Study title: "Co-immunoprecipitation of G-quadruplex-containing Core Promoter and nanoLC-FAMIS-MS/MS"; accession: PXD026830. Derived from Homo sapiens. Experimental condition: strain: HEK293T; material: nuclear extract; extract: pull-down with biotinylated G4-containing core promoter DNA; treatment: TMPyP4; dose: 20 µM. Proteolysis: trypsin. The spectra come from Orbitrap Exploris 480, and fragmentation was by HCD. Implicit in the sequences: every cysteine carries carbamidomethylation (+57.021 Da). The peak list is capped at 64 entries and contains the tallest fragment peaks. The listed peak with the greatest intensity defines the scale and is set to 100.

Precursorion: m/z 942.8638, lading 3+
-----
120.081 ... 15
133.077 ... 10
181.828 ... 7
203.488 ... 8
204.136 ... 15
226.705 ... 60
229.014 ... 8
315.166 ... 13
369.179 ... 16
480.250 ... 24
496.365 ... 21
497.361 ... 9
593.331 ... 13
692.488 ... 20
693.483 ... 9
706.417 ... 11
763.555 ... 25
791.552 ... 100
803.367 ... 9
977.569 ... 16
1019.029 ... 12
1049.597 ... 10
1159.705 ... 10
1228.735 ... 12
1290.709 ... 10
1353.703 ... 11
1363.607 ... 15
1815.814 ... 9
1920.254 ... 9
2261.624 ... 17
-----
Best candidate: RLLIPVVPGVDSLNSAM[Oxidation]AASILLFEGK 90%
PTMs: oxidation on M17
Elemental formula: C128H216N32O37S
Explained intensity: 61%
Cleavages seen: 10 of 26
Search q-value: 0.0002
From protein: rRNA methyltransferase 3, mitochondrial (MRM3, Q9HC36)
Organism: Homo sapiens
Residues the ladder does not order: R1-I4, P5-V6, P8-D11, S12-N14, S15-A18, A19-I21, F24-E25, G26-K27
Explained peaks:
m/z 204.136: y_2
m/z 480.250: y_4
m/z 593.331: y_5
m/z 706.417: y_6
m/z 977.569: y_9
m/z 1353.703: y_13
m/z 496.365: b_4
m/z 692.488: b_6
m/z 791.552: b_7
m/z 1159.705: b_11
m/z 315.166: y_3-H2O
m/z 1228.735: b_12-H2O
m/z 763.555: a_7
m/z 369.179: PGVD internal
m/z 120.081: Imm-F